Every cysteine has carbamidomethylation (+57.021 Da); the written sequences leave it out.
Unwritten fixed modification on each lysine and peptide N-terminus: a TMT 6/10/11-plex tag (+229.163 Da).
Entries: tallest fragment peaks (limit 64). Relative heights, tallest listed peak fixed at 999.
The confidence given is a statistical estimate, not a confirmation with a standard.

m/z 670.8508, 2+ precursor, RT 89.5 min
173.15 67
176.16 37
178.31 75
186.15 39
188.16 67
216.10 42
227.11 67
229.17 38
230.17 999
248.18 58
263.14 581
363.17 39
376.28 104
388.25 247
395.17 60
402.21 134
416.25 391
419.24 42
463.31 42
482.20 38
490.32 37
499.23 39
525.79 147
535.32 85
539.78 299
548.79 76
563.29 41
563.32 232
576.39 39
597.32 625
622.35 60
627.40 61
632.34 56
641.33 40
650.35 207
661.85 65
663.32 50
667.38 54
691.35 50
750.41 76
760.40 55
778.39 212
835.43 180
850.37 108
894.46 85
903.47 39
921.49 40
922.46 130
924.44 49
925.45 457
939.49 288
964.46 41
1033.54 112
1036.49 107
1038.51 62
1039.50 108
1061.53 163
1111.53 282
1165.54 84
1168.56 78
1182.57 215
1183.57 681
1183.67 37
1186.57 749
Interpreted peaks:
230.17,intact tag
263.14,y2
363.17,internal-FSQ
388.25,a1
402.21,y3-NH3
416.25,b1
419.24,y3
535.32,a2
539.78,b7²⁺
563.29,y5
563.32,b2
622.35,a3
632.34,b3-H2O
650.35,b3
661.85,parent-H2O²⁺
691.35,y6
760.40,b4-H2O
778.39,y7
835.43,b5
894.46,a6
922.46,b6
925.45,y8
1061.53,b7-NH3
Top candidate: WFSQGSRPF
ID confidence: 99%
Mods: only the fixed ones | Formula: C61[13C]4H90N15[15N]O15 | Monoisotopic mass: 1339.6876 Da | Precursor mass error: -0.4 ppm | Matched intensity: 49% | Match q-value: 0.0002 | Observed mass: 1339.687 Da | Termini: one end was not made by the enzyme | Order taken from the database: P8-F9

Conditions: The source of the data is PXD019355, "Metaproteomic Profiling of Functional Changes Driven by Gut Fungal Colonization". The biological material was derived from Mus musculus. Experimental condition: material: jejunal tissue. Protein digestion was performed with trypsin. MS/MS on Orbitrap Fusion Lumos, fragmentation by HCD.